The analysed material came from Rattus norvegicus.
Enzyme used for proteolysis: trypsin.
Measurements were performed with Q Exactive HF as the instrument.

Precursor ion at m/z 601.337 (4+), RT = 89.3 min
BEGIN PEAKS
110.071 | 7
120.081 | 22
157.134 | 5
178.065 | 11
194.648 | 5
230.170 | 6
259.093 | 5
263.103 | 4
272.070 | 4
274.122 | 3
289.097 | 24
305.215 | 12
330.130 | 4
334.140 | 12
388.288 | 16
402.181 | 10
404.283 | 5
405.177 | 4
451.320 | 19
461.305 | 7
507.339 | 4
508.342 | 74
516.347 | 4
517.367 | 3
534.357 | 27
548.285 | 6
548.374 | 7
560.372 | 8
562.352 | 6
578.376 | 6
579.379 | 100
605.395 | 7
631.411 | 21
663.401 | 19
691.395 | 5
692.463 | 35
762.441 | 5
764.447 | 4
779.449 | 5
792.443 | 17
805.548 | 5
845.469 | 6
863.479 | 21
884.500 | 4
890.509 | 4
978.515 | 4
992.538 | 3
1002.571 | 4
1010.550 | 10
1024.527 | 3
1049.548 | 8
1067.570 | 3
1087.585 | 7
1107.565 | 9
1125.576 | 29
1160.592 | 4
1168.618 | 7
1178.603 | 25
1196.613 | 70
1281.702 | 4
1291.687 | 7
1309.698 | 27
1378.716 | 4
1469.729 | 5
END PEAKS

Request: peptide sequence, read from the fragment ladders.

Since the precursor at m/z 601.337 has charge 4+, its neutral mass is 2401.319 Da.

y ions: C-terminus first, starting mass water plus a proton (19.018):
y1 451.320: +432.302 = K(+304.21)
y2 508.342: +57.022 = G
y3 579.379: +71.037 = A
y4 692.463: +113.084 = L/I
y5 805.548: +113.085 = L/I
Gap from the last y ion to MH+: 1596.78 = a stretch that the mass alone does not identify

Reading the b ions from the N-terminus, with a proton (1.007) as the start:
b2 534.357: +533.350 = a gap, perhaps K(+304.21) + T
b3 663.401: +129.044 = E
b4 792.443: +129.042 = E
b5 863.479: +71.036 = A
b6 1010.550: +147.071 = F
b7 1125.576: +115.026 = D
b8 1196.613: +71.037 = A
b9 1309.698: +113.085 = L/I
b10 1469.729: +160.031 = C(+57.02)

The complement of y 805.548 lies 128.06 from b 1469.729: Q

That gives [533.350 Da]EEAFDALC[Carbamidomethyl]QLLAGK[TMTpro]; these steps do not settle the rest. Leu and Ile weigh the same, so both are written L.

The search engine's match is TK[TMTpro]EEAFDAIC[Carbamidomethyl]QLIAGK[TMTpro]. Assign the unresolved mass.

Gap 533.350 -> TK[TMTpro] (533.350)
Calculated mass 2401.317 Da; observed 2401.319 Da.

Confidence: very high, 99%
Fragment ions:
| m/z | ion |
|---|---|
| 451.32 | y1 |
| 508.34 | y2 |
| 579.38 | y3 |
| 692.46 | y4 |
| 805.55 | y5 |
| 534.36 | b2 |
| 663.40 | b3 |
| 792.44 | b4 |
| 863.48 | b5 |
| 1010.55 | b6 |
| 1125.58 | b7 |
| 1196.61 | b8 |
| 1309.70 | b9 |
| 1469.73 | b10 |
| 562.35 | y3-17 |
| 516.35 | b2-18 |
| 845.47 | b5-18 |
| 992.54 | b6-18 |
| 1107.57 | b7-18 |
| 1178.60 | b8-18 |
| 1291.69 | b9-18 |
| 764.45 | a4 |
| 1168.62 | a8 |
| 1281.70 | a9 |
| 259.09 | internal EE |
| 263.10 | internal FD |
| 274.12 | internal IC[Carbamidomethyl] |
| 289.10 | internal C[Carbamidomethyl]Q |
| 330.13 | internal EEA |
| 334.14 | internal AFD |
| 402.18 | internal IC[Carbamidomethyl]Q |
| 405.18 | internal AFDA |
| 691.40 | internal K[TMTpro]EE |
| 120.08 | imm. F |
| 305.22 | whole tag |